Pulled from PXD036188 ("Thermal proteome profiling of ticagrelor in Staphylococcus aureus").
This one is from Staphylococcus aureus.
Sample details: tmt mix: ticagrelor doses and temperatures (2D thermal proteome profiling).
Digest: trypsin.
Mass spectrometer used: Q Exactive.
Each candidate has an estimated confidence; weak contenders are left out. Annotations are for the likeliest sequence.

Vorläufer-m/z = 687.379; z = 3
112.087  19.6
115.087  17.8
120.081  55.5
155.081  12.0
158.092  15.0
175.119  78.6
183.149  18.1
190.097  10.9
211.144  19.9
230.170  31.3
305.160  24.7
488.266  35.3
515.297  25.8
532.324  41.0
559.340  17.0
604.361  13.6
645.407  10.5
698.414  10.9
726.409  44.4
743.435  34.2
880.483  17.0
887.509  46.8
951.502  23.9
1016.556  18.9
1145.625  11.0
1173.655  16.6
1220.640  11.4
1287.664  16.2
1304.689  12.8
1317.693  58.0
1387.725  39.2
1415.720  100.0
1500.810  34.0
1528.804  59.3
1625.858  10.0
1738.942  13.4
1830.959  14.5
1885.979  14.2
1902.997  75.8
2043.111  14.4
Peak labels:
immonium R-NH3	112.087
immonium F	120.081
int. PG	155.081
y1-NH3	158.092
y1	175.119
int. LP-CO	183.149
int. LP	211.144
intact tag	230.170
y2-NH3	305.160
b4	488.266
y4-NH3	515.297
y4	532.324
y5	645.407
b6-NH3	726.409
b6	743.435
b8-NH3	880.483
y8	887.509
y9	1016.556
y11	1220.640
b12	1287.664
y12	1317.693
a13	1387.725
b13	1415.720
a14	1500.810
b14	1528.804
b15	1625.858
b16	1738.942
ID: [TMT6plex]-SGGGVRPGFEGGQLPLFR
Match confidence: 99%
Calculated monoisotopic mass: 2059.1166 Da
Intensity explained: 78%
Backbone bonds with an ion: 11 of 17
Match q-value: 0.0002
Source protein: Large ribosomal subunit protein uL15 (rplO, P0A0F5)
Residues whose order the peaks leave open: S1-G4, V5-R6, G8-F9